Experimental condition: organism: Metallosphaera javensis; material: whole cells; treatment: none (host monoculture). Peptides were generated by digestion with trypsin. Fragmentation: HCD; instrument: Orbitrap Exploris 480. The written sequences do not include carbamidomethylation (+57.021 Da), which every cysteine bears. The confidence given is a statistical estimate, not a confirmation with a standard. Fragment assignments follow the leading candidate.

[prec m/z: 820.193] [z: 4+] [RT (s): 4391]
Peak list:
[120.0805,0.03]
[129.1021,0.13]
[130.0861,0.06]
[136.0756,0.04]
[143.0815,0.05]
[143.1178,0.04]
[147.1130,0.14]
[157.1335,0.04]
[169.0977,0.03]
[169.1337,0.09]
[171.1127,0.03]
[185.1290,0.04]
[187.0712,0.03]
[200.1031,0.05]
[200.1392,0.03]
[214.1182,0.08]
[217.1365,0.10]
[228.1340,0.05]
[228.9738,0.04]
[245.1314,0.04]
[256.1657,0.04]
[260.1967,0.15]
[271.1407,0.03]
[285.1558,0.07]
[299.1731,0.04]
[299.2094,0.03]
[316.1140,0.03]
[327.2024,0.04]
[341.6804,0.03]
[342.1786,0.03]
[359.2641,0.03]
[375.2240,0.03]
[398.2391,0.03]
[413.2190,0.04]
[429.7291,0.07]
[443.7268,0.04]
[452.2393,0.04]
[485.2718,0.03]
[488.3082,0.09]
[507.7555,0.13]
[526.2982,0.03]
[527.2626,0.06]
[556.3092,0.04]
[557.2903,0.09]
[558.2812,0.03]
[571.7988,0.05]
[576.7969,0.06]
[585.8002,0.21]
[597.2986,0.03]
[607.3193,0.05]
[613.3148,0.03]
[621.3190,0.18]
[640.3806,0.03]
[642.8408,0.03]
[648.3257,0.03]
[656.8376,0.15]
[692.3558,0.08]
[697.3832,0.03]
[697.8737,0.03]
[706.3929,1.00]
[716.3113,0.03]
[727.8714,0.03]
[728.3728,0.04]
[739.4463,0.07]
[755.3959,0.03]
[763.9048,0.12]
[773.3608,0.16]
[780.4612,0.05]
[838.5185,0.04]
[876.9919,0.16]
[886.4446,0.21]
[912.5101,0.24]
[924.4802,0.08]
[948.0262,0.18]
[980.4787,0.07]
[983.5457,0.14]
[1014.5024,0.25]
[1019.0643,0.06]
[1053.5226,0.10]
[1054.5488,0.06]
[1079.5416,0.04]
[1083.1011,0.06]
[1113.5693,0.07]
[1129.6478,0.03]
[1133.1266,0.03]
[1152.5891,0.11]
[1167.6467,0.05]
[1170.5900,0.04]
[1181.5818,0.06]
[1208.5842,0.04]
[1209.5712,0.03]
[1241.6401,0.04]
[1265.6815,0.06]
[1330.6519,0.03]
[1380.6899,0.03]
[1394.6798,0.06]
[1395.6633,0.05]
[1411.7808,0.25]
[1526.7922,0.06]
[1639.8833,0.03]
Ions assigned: y1 (147.11), y2 (260.20), y3 (359.26), y4 (488.31), y10 (1129.65), y13 (1411.78), y13++ (706.39), y14 (1526.79), y14++ (763.90), y15 (1639.88), y16++ (876.99), y17++ (912.51), y18++ (948.03), y19++ (983.55), y20++ (1019.06), y22++ (1083.10), b3 (299.21), b5 (485.27), b6 (556.31), b8 (773.36), b9 (886.44), b9++ (443.73), b10 (1014.50), b10++ (507.76), b11 (1113.57), b11++ (557.29), b12 (1170.59), b12++ (585.80), b13 (1241.64), b13++ (621.32), b14++ (656.84), b15++ (692.36), b16++ (727.87), y1-H2O (129.10), y1-NH3 (130.09), y13-H2O++ (697.38), y13-NH3++ (697.87), y14-NH3++ (755.40), b2-NH3 (169.10), b12-H2O (1152.59), b12-H2O++ (576.80), b14-NH3++ (648.33), internal-AA (143.08), internal-GI-CO (143.12), internal-AI-CO (157.13), internal-GI (171.11), internal-AI (185.13), internal-GE (187.07), internal-GAA (200.10), internal-GK(+14.02) (200.14), internal-AAA (214.12), internal-QV (228.13), internal-AAI (256.17), internal-GAAA (271.14), internal-QVG (285.16), internal-GLQ (299.17), internal-AAAI (327.20), internal-GLQV (398.24), internal-PGQGK(+14.02)D (597.30), b16++ isotope (728.37)
Candidate peptides: {"KGIGEACGLQVGAAAAAILDPGQGK(+14.02)DVLDEVIK": "weak, 40%", "KGIGEACGLQVGAAAAAILDPGQGKD(+14.02)VLDEVIK": "very weak, 25%", "KGIGEACGLQVGAAAAAILDPGQGKDVLD(+14.02)EVIK": "very weak, 25%"}
These differ only in where the modification sits.
Measured neutral mass: 3276.743 Da